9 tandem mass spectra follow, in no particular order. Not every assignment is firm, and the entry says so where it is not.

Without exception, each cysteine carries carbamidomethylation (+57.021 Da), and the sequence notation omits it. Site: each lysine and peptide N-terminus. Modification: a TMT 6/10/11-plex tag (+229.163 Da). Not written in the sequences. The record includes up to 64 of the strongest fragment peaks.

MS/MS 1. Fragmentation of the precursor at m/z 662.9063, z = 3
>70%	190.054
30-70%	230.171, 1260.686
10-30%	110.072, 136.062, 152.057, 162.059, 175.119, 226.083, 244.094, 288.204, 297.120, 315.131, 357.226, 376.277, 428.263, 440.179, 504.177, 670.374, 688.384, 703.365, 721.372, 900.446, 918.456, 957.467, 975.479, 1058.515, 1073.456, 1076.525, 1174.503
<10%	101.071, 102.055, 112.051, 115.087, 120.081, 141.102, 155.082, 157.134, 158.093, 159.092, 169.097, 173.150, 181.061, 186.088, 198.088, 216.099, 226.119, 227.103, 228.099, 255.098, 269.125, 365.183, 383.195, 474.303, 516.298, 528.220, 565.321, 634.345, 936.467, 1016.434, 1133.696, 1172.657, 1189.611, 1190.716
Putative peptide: none found

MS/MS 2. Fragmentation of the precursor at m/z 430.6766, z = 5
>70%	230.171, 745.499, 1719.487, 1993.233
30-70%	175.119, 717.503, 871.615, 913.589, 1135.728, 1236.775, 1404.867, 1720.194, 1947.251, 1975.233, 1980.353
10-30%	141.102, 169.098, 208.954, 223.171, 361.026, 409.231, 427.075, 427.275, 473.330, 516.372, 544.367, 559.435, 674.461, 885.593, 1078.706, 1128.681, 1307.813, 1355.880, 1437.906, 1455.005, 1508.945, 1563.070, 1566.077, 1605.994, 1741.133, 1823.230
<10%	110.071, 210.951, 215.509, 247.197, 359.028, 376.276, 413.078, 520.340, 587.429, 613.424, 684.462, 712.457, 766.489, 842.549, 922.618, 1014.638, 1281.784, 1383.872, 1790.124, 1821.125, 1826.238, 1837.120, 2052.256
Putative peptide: none found

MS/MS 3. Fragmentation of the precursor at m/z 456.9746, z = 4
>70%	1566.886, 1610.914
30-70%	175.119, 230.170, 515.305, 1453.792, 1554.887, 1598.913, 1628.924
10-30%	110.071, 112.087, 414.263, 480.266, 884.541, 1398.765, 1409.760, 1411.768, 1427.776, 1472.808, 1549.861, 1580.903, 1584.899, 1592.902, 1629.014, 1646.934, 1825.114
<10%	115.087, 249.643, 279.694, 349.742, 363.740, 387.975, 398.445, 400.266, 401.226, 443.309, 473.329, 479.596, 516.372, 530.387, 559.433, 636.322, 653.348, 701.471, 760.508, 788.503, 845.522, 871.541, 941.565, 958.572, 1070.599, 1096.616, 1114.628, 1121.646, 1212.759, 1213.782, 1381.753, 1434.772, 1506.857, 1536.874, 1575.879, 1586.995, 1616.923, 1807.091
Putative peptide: KGGSTSS(ph)S(ph)PSRR
ID confidence: 0.30
Close rivals: KGGSTS(ph)SS(ph)PSRR (0.20); KGGST(ph)SSS(ph)PSRR (0.15); KGGSTS(ph)S(ph)SPSRR (0.10)
Localization is not certain.
Peaks accounted for, assuming the first: 112.087 (imm R-NH3) | 175.119 (y1) | 230.170 (whole tag) | 249.643 (y4-NH3^2+) | 401.226 (y3-NH3) | 515.305 (y4) | 559.433 (a1) | 701.471 (b3) | 760.508 (a4) | 788.503 (b4) | 871.541 (b5-H2O) | 958.572 (b6-H2O)

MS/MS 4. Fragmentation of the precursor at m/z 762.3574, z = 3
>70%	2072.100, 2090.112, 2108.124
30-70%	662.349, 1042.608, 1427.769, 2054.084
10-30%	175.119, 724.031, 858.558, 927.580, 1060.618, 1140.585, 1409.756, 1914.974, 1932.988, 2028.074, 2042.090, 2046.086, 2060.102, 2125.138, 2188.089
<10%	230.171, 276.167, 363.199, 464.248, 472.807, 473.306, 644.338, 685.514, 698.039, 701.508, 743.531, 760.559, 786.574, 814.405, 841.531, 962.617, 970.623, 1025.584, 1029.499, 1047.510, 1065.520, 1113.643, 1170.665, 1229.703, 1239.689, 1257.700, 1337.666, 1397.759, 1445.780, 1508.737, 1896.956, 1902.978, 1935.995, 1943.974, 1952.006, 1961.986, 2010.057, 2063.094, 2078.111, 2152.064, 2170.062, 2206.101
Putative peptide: KRDS(ph)DAGSST(ph)PTTSTR
ID confidence: 0.60
Close rivals: KRDS(ph)DAGSS(ph)TPTTSTR (0.15); KRDS(ph)DAGS(ph)STPTTSTR (0.15)
Localization is not certain.
Taxon: Homo sapiens
Peaks accounted for, assuming the first: 175.119 (y1) | 230.171 (whole tag) | 276.167 (y2) | 363.199 (y3) | 464.248 (y4) | 644.338 (y6-H2O) | 662.349 (y6) | 743.531 (b2) | 841.531 (b3-NH3) | 858.558 (b3) | 927.580 (b4-H3PO4) | 1042.608 (b5-H3PO4) | 1047.510 (y11-H3PO4) | 1113.643 (b6-H3PO4) | 1140.585 (b5) | 1170.665 (b7-H3PO4) | 1257.700 (b8-H3PO4) | 1337.666 (b8-H2O)

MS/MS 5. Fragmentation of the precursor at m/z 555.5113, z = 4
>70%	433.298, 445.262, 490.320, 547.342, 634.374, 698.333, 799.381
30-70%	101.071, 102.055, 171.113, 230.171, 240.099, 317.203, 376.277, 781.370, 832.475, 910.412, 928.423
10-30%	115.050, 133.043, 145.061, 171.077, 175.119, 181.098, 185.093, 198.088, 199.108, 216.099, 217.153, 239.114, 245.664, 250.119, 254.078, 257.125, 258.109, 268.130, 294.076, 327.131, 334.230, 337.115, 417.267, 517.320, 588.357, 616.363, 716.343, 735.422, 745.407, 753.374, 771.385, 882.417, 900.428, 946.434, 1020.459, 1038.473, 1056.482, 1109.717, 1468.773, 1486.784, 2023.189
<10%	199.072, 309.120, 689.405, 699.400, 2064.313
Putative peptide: SQS(ph)SDTEQQSPTSGGGK
ID confidence: 0.50
Close rivals: SQSS(ph)DTEQQSPTSGGGK (0.35); SQSSDT(ph)EQQSPTSGGGK (0.05)
Localization is not certain.
Taxon: Homo sapiens
Peaks accounted for, assuming the first: 101.071 (imm Q) | 102.055 (imm E) | 115.050 (internal GG) | 145.061 (internal SG) | 171.113 (internal PT-CO) | 181.098 (internal PT-H2O) | 185.093 (internal SP) | 198.088 (internal QS-H2O) | 199.108 (internal PT) | 216.099 (internal QS) | 217.153 (y2^2+) | 230.171 (whole tag) | 240.099 (internal EQ-H2O) | 245.664 (y3^2+) | 257.125 (internal QQ) | 258.109 (internal EQ) | 317.203 (b1) | 376.277 (y1) | 417.267 (a2) | 433.298 (y2) | 445.262 (b2) | 490.320 (y3) | 547.342 (y4) | 616.363 (y5-H2O) | 634.374 (y5) | 716.343 (b5-H3PO4) | 735.422 (y6) | 832.475 (y7) | 946.434 (b7-H3PO4)

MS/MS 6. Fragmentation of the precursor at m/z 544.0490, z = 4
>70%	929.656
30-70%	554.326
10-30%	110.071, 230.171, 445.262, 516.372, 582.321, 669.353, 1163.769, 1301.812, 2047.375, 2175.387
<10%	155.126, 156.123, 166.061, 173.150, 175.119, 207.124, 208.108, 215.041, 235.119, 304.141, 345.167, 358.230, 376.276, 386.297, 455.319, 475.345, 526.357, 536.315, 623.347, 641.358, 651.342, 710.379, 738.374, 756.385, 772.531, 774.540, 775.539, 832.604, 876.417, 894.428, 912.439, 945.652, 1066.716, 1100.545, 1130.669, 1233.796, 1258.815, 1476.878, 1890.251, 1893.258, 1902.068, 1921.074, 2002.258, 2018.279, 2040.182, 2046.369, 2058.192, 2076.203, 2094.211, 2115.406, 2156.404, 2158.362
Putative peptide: QSHSSSS(ph)PHPKVK
ID confidence: 0.75
Close rivals: QSHSSS(ph)SPHPKVK (0.20)
Localization is not certain.
Taxon: Homo sapiens
Peaks accounted for, assuming the first: 110.071 (imm H) | 207.124 (internal PH-CO) | 230.171 (whole tag) | 235.119 (internal PH) | 358.230 (b1) | 376.276 (y1) | 445.262 (b2) | 455.319 (internal PK) | 475.345 (y2) | 554.326 (a3) | 582.321 (b3) | 641.358 (a4) | 651.342 (b4-H2O) | 669.353 (b4) | 738.374 (b5-H2O) | 756.385 (b5) | 832.604 (y3) | 912.439 (b7-H3PO4) | 929.656 (y4) | 1066.716 (y5) | 1163.769 (y6)

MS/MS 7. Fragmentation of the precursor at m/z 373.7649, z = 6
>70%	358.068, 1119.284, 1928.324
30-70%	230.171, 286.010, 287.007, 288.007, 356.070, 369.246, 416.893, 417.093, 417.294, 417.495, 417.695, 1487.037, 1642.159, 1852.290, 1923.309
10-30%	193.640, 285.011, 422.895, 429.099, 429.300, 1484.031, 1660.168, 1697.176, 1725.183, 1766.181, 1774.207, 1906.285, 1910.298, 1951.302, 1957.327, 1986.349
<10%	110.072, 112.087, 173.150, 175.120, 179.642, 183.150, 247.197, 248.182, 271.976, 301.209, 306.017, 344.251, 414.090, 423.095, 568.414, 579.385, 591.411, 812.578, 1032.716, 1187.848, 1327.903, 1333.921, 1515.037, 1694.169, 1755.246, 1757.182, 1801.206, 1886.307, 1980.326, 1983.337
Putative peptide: RPLPKKPKK
ID confidence: 0.90
Monoisotopic mass: 2236.5485 Da
Explained intensity: 22%
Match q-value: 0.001
Taxon: Homo sapiens
Peaks accounted for: 112.087 (imm R-NH3) | 193.640 (b1^2+) | 230.171 (whole tag) | 568.414 (a3) | 579.385 (b3-NH3) | 812.578 (y3-H2O) | 1032.716 (b5-H2O) | 1119.284 (p^2+) | 1187.848 (y4) | 1642.159 (y6) | 1755.246 (y7) | 1852.290 (y8)

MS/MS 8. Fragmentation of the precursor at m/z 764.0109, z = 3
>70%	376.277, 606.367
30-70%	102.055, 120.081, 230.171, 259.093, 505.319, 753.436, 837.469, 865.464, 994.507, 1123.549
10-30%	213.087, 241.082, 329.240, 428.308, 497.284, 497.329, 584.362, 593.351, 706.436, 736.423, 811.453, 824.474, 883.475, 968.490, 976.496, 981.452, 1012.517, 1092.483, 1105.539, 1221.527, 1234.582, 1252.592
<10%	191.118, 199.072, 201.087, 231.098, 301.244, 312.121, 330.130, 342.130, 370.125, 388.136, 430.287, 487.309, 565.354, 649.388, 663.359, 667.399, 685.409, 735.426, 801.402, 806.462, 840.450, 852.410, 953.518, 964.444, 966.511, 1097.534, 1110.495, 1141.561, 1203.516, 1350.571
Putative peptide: VVS(ph)STS(ph)EEEEAFTEK
ID confidence: 0.75
Close rivals: VVSS(ph)TS(ph)EEEEAFTEK (0.15)
Localization is not certain.
Taxon: Homo sapiens
Peaks accounted for, assuming the first: 102.055 (imm E) | 120.081 (imm F) | 201.087 (internal EA) | 213.087 (internal TE-H2O) | 230.171 (whole tag) | 231.098 (internal TE) | 241.082 (internal EE-H2O) | 259.093 (internal EE) | 301.244 (a1) | 312.121 (internal EEA-H2O) | 329.240 (b1) | 330.130 (internal EEA) | 370.125 (internal EEE-H2O) | 376.277 (y1) | 388.136 (internal EEE) | 428.308 (b2) | 487.309 (y2-H2O) | 497.329 (b3-H3PO4) | 505.319 (y2) | 584.362 (b4-H3PO4) | 606.367 (y3) | 685.409 (b5-H3PO4) | 735.426 (y4-H2O) | 753.436 (y4) | 806.462 (y5-H2O) | 824.474 (y5) | 852.410 (b6-H3PO4) | 953.518 (y6) | 981.452 (b7-H3PO4) | 1110.495 (b8-H3PO4)

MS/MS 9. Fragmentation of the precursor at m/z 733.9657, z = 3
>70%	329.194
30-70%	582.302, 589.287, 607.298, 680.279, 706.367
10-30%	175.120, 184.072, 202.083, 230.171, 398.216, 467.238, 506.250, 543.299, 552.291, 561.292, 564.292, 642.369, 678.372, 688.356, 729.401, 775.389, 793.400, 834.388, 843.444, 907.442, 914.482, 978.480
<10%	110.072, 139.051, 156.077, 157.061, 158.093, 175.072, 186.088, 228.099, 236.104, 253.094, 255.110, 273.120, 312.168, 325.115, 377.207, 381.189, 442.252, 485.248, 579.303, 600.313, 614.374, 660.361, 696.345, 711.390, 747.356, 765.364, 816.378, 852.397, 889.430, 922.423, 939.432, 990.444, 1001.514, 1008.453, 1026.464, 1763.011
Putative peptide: M(ox)ETVSNASSS(ph)SNPSS(ph)PGR
ID confidence: 0.30
Close rivals: M(ox)ETVSNASS(ph)SSNPSS(ph)PGR (0.25); M(ox)ETVSNASSSS(ph)NPSS(ph)PGR (0.25); M(ox)ETVSNAS(ph)SSSNPSS(ph)PGR (0.15)
Localization is not certain.
Taxon: Homo sapiens
Peaks accounted for, assuming the first: 157.061 (internal SS-H2O) | 158.093 (y1-NH3) | 175.072 (internal SS) | 175.120 (y1) | 184.072 (internal SN-H2O) | 186.088 (internal NA) | 202.083 (internal SN) | 230.171 (whole tag) | 255.110 (internal SNA-H2O) | 273.120 (internal SNA) | 312.168 (y3-NH3) | 329.194 (y3) | 377.207 (b1) | 398.216 (y4-H3PO4) | 442.252 (b2-CH4SO) | 485.248 (y5-H3PO4) | 506.250 (b2) | 543.299 (b3-CH4SO) | 579.303 (a3) | 582.302 (y6-H3PO4) | 589.287 (b3-H2O) | 607.298 (b3) | 642.369 (b4-CH4SO) | 678.372 (a4) | 680.279 (y6) | 688.356 (b4-H2O) | 696.345 (y7-H3PO4) | 706.367 (b4) | 729.401 (b5-CH4SO) | 775.389 (b5-H2O) | 793.400 (b5) | 843.444 (b6-CH4SO) | 889.430 (b6-H2O) | 907.442 (b6) | 914.482 (b7-CH4SO) | 978.480 (b7) | 1001.514 (b8-CH4SO)

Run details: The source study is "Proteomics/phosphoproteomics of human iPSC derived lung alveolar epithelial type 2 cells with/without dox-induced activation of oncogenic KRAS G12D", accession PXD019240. The sample originates from Homo sapiens. Proteins were subjected to digestion with trypsin. The measurements were made on Q Exactive HF-X. Peaks come from MaxQuant's processed lists, in which most multiply charged fragments are given as 1+.